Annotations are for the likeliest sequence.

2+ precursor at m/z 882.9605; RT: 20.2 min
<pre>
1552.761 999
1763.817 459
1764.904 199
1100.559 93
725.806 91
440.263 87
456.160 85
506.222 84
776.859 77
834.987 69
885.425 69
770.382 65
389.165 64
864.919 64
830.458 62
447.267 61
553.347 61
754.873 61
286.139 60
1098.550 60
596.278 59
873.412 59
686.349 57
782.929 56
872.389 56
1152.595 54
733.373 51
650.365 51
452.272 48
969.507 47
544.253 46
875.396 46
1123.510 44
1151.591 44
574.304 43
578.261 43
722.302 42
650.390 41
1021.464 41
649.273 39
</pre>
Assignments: y4 at 440.263, y5 at 553.347, y6 at 650.390, y10 at 1098.550, y14 at 1552.761, precursor at 1764.904
Rank 1: LVPEDLTMDTPLPPAR
Certainty: 0.90
Modifications: none; Molecular formula: C78H129N19O25S; Monoisotopic mass: 1763.9128 Da; Error: -3.6 ppm; Bonds covered: 5 of 15; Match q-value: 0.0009; Taxon: Akkermansia muciniphila; Precursor neutral mass: 1763.906 Da; Residues whose order the peaks leave open: L1-V2, P3-L6, T7-T10, P13-R16

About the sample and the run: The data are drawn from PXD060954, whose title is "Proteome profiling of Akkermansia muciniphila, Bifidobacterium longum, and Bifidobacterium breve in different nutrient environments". Sampled organism(s): Akkermansia muciniphila ATCC BAA-835. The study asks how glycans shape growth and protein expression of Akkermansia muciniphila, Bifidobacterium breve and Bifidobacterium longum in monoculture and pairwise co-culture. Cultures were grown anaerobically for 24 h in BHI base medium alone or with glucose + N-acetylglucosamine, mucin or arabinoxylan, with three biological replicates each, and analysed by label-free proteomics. Sample details: strain: ATCC BAA-835; treatment: monoculture; medium: BHI base medium; material: cell pellet; time: 24 h. Digested with trypsin. The measurements were made on timsTOF Pro.